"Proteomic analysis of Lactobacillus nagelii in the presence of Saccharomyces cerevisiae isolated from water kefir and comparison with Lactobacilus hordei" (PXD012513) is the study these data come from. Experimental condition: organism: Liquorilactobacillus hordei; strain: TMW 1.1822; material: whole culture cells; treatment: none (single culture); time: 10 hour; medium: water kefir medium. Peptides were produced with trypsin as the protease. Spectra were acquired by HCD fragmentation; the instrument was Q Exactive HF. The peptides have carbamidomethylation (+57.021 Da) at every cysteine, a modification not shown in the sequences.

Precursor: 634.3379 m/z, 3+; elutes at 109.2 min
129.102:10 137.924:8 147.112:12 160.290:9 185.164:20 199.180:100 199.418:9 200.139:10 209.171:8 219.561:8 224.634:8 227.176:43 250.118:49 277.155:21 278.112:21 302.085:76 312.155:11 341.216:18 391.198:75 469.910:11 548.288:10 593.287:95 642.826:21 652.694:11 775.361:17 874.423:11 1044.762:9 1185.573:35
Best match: LLNYIVPDVVHVM[+15.9949]MGGK (confidence 45%); alternatively LLNYIVPDVVHVMM[+15.9949]GGK (confidence 40%)
Organism: Liquorilactobacillus hordei
Neutral mass: 1899.992 Da
Peak assignments under the best match: y1+ 147.112, y7+ 775.361, y8+ 874.423, y11+ 1185.573, y11++ 593.287, y12++ 642.826, b2+ 227.176, b3+ 341.216, y1-H2O+ 129.102, a2+ 199.180, int. NY-CO 250.118, int. YI 277.155, int. NY 278.112, int. VPD 312.155, int. LNY 391.198